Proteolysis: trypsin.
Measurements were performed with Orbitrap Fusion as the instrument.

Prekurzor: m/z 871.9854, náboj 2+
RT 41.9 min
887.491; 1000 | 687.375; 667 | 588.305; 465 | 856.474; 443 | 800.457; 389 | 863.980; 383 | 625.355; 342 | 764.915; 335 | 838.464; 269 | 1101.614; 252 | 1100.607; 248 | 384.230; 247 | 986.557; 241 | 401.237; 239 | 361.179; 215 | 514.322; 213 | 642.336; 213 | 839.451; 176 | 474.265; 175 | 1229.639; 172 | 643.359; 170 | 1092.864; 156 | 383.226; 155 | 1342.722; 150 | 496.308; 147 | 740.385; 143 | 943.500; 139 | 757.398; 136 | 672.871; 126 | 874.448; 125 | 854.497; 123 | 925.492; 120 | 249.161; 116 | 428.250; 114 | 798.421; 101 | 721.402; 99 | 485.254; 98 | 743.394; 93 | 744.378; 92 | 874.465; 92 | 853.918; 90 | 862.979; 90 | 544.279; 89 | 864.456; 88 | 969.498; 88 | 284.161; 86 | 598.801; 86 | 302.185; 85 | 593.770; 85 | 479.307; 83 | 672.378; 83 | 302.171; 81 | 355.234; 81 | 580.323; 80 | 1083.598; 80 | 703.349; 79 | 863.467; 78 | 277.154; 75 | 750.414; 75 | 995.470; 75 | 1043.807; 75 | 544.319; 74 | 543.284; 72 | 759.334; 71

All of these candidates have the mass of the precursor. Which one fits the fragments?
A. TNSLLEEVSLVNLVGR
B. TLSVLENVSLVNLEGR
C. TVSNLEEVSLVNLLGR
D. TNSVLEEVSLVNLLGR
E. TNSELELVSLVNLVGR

TLSVLENVSLVNLEGR (B). Matching b and y ions: 0 for A, 19 for B, 0 for C, 0 for D and 0 for E.

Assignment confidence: very high
Peak assignments: b3-H2O = 284.16, b3 = 302.17, y3 = 361.18, b4-H2O = 383.23, b4 = 401.24, y4 = 474.27, b5-H2O = 496.31, b5 = 514.32, y5 = 588.31, b6-H2O = 625.36, b6 = 643.36, y6 = 687.38, y13++ = 721.40, b7-NH3 = 740.39, b7 = 757.40, y14++ = 764.92, y7 = 800.46, b8-H2O = 838.46, b8-NH3 = 839.45, b8 = 856.47, precursor-H2O++ = 862.98, precursor-NH3++ = 863.47, y8 = 887.49, b9-H2O = 925.49, b9 = 943.50, y9 = 986.56, y10 = 1100.61, y10 isotope = 1101.61, y11 = 1229.64, y12 = 1342.72